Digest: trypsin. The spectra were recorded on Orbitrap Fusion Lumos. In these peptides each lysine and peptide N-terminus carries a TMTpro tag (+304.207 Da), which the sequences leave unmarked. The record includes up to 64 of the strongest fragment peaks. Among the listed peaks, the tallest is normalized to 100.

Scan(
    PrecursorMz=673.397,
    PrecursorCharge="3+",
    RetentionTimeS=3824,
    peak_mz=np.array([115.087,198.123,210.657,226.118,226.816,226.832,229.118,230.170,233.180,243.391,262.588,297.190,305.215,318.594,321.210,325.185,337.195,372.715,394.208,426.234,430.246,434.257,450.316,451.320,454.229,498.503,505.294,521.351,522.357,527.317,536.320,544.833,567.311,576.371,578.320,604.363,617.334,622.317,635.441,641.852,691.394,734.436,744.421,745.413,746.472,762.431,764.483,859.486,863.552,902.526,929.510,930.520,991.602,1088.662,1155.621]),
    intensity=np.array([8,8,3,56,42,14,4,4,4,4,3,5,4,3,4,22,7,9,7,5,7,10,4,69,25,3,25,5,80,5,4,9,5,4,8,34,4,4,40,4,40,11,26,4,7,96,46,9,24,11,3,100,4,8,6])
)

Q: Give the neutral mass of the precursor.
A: By the relation M = (m/z − 1.00728) × 3, M is 2017.169 Da.

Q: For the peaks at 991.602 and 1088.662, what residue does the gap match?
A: Gap of 97.060 observed, consistent with residue mass 97.053 for proline (P).

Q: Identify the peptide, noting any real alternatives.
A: EAVSAPAPQVELAK
Confidence: confident, 99%

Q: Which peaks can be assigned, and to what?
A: [(930.520, "b7"), (762.431, "b5"), (522.357, "y2"), (451.320, "y1"), (226.118, "int(PQ)"), (764.483, "y4"), (635.441, "y3"), (691.394, "b4"), (604.363, "b3"), (744.421, "b5-H2O"), (505.294, "b2"), (454.229, "int(PQVE)"), (863.552, "y5"), (325.185, "int(PQV)"), (902.526, "a7"), (734.436, "a5"), (434.257, "b1"), (544.833, "y7(2+)"), (859.486, "b6"), (1088.662, "y7"), (198.123, "int(PQ-CO)"), (394.208, "int(PAPQ)"), (746.472, "y4-H2O"), (1155.621, "b9"), (567.311, "int(PQVEL)"), (305.215, "cleaved tag"), (622.317, "int(PAPQVE)"), (576.371, "a3"), (536.320, "y7-NH3(2+)"), (991.602, "y6"), (229.118, "int(VE)")]